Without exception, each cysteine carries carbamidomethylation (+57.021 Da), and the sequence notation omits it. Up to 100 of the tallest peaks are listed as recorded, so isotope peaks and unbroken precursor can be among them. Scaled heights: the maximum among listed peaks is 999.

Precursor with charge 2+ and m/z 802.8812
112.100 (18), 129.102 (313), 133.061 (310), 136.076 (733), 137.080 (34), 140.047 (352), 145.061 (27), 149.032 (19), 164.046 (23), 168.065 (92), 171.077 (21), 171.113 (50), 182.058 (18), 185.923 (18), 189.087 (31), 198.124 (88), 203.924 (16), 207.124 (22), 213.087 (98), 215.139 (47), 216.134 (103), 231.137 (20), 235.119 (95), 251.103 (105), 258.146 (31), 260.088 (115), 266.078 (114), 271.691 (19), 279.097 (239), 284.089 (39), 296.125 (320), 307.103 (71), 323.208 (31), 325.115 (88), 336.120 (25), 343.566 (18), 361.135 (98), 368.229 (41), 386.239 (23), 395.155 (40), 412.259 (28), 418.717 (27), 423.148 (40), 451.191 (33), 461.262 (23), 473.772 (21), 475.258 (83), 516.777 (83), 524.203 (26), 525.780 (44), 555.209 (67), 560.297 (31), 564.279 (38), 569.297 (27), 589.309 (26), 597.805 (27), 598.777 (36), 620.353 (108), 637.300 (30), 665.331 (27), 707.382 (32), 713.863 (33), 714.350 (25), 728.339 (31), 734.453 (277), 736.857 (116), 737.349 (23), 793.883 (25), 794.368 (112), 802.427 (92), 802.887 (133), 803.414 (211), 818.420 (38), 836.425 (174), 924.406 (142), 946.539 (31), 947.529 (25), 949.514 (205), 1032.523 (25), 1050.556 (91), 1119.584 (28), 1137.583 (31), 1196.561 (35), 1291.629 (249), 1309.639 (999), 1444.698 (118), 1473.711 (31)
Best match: LGSKPHSELTSGDYN, 0.99
Chemical formula: C68H105N19O26
Calculated monoisotopic mass: 1603.7478 Da
Bonds covered: 12 of 14
Protein: ShKT domain-containing protein (NEMVEDRAFT_v1g214461, A7SMA6)
Labelled peaks:
133.06 y1
296.13 y2
555.21 y5
171.11 b2
258.15 b3
386.24 b4
620.35 b6
707.38 b7
836.43 b8
418.72 b8++
949.51 b9
475.26 b9++
1050.56 b10
525.78 b10++
1137.58 b11
569.30 b11++
597.81 b12++
1309.64 b13
736.86 b14++
279.10 y2-NH3
368.23 b4-H2O
818.42 b8-H2O
516.78 b10-H2O++
1119.58 b11-H2O
560.30 b11-H2O++
1291.63 b13-H2O
728.34 b14-NH3++
793.88 parent-H2O++
794.37 parent-NH3++
802.89 parent++
145.06 internal GS
171.08 internal TS-H2O
189.09 internal TS
198.12 internal SK-H2O
207.12 internal PH-CO
215.14 internal LT
216.13 internal SK
235.12 internal PH
260.09 internal SGD
336.12 internal GDY
361.14 internal TSGD
423.15 internal SGDY
451.19 internal PHSE
564.28 internal PHSEL
136.08 imm(Y)
137.08 imm(Y) isotope

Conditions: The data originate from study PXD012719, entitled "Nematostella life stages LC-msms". The sample was taken from Nematostella vectensis. The peptides come from proteins digested with trypsin. The mass spectrometer was Q Exactive. Fragment m/z values are singly charged equivalents where a charge could be assigned, and as recorded otherwise.